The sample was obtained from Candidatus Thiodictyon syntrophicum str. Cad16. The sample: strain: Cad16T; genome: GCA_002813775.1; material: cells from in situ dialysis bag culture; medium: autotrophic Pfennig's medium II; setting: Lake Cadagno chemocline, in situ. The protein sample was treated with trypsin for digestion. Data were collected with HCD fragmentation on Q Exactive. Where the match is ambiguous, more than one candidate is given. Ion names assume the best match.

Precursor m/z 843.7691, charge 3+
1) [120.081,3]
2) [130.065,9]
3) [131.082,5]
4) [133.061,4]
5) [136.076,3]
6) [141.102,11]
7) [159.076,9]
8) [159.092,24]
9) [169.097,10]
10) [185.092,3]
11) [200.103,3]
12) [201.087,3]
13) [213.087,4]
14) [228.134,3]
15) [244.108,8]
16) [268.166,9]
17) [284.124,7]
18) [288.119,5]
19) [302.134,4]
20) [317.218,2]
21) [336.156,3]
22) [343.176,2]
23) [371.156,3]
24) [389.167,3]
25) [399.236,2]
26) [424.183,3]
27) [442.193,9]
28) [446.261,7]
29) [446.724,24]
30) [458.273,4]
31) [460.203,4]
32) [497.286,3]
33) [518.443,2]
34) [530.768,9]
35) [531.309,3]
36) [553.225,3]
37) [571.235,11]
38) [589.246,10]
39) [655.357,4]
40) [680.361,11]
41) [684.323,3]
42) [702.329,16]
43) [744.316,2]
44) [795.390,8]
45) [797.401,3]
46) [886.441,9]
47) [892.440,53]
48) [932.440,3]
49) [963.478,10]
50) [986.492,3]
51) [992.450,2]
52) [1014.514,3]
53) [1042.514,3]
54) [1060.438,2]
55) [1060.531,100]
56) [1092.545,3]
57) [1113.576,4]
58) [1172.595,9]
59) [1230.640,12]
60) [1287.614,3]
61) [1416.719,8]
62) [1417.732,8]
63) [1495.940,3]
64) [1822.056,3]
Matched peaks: a2 at 131.082, imm(Y) at 136.076, internal PA-CO at 141.102, b2 at 159.076, imm(W) at 159.092, internal PA at 169.097, internal PD-CO at 185.092, internal AQ at 200.103, internal AE at 201.087, internal PD at 213.087, internal QV at 228.134, internal WG at 244.108, internal GLP at 268.166, internal APD at 284.124, b3 at 288.119, internal AET at 302.134, y3 at 317.218, internal VWG at 343.176, b4-H2O at 371.156, b4 at 389.167, b5-H2O at 442.193, y4 at 446.261, y8²⁺ at 446.724, b5 at 460.203, y10²⁺ at 530.768, b6-H2O at 571.235, b6 at 589.246, y6 at 680.361, b7-H2O at 684.323, b7 at 702.329, y7 at 795.390, b8-H2O at 797.401, y8 at 892.440, y9 at 963.478, b10 at 1014.514, y10-H2O at 1042.514, y10 at 1060.531, b11 at 1113.576, y12 at 1230.640, y13 at 1416.719, y13 13C at 1417.732
Candidate: SAETAEIIAQVWGLPAPDAYEGLK, confident, 99%
PTMs: none | Calculated monoisotopic mass: 2528.2799 Da | Intensity explained: 84% | Backbone bonds with an ion: 16 of 23 | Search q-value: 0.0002 | Protein: Histidine phosphatase family protein (THSYN_07495, A0A2K8U5F2) | Measured neutral mass: 2528.285 Da